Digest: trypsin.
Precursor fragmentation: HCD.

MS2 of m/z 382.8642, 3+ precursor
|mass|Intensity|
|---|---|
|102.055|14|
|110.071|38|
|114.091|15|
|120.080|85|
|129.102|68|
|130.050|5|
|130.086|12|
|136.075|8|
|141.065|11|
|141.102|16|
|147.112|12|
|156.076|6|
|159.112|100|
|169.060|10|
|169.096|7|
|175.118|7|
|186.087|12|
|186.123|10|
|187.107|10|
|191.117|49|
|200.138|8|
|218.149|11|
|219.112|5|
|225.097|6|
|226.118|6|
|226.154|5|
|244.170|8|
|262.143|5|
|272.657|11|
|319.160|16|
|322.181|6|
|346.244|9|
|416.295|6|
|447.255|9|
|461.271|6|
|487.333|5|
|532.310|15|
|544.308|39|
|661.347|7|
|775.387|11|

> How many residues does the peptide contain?
11 residues in total.

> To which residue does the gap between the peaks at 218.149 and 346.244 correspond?
The two peaks differ by 128.095; this matches lysine (K), residue mass 128.095.

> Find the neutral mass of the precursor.
In daltons, 1145.571, from (m/z − 1.00728) × 3.

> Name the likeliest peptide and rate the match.
  SVANNEADKAK (confidence 99%)

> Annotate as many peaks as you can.
102.06 is Imm-E; 129.10 is y1-H2O; 130.09 is y1-NH3; 147.11 is y1; 159.11 is a2; 169.10 is b2-H2O; 187.11 is b2; 200.14 is y2-H2O; 218.15 is y2; 346.24 is y3; 461.27 is y4; 532.31 is y5; 661.35 is y6; 775.39 is y7

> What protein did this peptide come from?
Small ribosomal subunit protein bS20 (rpsT, P21477), residues 38 to 48.

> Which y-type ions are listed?
y1, y2, y3, y4, y5, y6 and y7.

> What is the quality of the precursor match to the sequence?
The expected m/z is 382.8632, making the error +2.7 ppm.

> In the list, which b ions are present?
b2.